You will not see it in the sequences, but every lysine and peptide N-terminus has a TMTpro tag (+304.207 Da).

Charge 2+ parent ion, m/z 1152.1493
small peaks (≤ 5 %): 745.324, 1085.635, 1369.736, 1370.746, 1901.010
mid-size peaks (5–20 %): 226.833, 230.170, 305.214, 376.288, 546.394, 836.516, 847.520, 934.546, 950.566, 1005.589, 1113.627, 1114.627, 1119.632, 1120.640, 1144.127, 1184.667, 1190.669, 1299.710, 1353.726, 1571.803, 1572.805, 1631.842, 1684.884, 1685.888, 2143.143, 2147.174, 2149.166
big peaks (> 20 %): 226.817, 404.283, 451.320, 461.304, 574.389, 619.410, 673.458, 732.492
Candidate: VGIVYNYANASDLPAK
Chance of being right: 99%
Chemical formula: C93[13C]14H169N21[15N]4O30 | Calculated mass: 2302.2818 Da | Explained intensity: 77% | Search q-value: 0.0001 | Residues the ladder does not order: P14-A15
Labelled peaks:
* 619.410 = y3
* 574.389 = b3
* 673.458 = b4
* 404.283 = b1
* 451.320 = y1
* 461.304 = b2
* 732.492 = y4
* 950.566 = b6
* 546.394 = a3
* 305.214 = whole tag
* 836.516 = b5
* 934.546 = y6
* 1114.627 = b7 isotope
* 376.288 = a1
* 1113.627 = b7
* 1184.667 = b8
* 1005.589 = y7
* 1685.888 = b13 isotope
* 847.520 = y5
* 1120.640 = y8 isotope
* 1119.632 = y8
* 1190.669 = y9
* 1353.726 = y10
* 1684.884 = b13
* 1571.803 = b12
* 1085.635 = a7
* 1370.746 = b10 isotope
* 1369.736 = b10

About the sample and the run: The enzyme used for digestion was trypsin. MS instrument: Orbitrap Fusion Lumos.